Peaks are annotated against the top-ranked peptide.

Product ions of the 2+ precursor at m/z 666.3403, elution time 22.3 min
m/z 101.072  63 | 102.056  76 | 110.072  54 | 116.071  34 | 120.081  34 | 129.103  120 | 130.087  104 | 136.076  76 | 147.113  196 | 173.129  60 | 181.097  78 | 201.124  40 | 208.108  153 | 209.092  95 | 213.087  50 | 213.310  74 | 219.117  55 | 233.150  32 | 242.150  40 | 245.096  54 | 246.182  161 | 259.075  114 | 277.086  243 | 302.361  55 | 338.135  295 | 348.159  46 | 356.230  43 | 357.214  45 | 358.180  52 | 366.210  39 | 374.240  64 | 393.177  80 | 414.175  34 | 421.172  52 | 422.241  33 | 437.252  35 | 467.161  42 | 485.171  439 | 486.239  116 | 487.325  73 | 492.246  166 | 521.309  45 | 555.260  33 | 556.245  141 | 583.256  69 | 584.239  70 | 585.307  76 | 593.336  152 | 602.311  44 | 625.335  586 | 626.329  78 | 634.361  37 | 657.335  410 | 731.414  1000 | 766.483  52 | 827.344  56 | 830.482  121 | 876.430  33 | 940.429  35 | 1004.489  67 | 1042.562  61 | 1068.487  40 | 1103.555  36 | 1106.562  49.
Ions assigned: 101.072 is a1; 102.056 is immonium E; 129.103 is y1-H2O; 130.087 is y1-NH3; 147.113 is y1; 208.108 is b2-H2O; 209.092 is b2-NH3; 242.150 is internal LQ; 245.096 is internal PM[Oxidation]; 246.182 is y2; 259.075 is internal EM[Oxidation]-H2O; 277.086 is internal EM[Oxidation]; 338.135 is b3-NH3; 356.230 is y3-H2O; 357.214 is y3-NH3; 358.180 is internal PM[Oxidation]L; 366.210 is y6²⁺; 374.240 is y3; 485.171 is b4-NH3; 486.239 is internal PM[Oxidation]LQ; 487.325 is y4; 583.256 is b5-H2O; 584.239 is b5-NH3; 585.307 is internal PM[Oxidation]LQV; 602.311 is y10²⁺; 634.361 is y5; 657.335 is precursor-H2O²⁺; 731.414 is y6; 766.483 is y7-CH4SO; 827.344 is b7-H2O; 830.482 is y7; 940.429 is b8-H2O; 1042.562 is y9-CH4SO; 1068.487 is b9-H2O; 1106.562 is y9
Rank 1: QPEM[Oxidation]VPM[Oxidation]LQVK
Est. probability: 99%
Formula: C57H98N14O18S2
Precursor mass error: +2.7 ppm
Bond coverage: 9 of 10
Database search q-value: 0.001
Protein match: ATP synthase subunit c (atpE_2, A0A0C9MZB7)
Position in protein: 47-57
Species: Legionella pneumophila
Measured neutral mass: 1330.666 Da
Order not shown by the fragments: E3-M4

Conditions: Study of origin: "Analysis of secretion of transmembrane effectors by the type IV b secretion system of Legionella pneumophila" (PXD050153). The sample under study is from Legionella pneumophila. Enzyme: trypsin. Instrument: Q Exactive (fragmentation by HCD).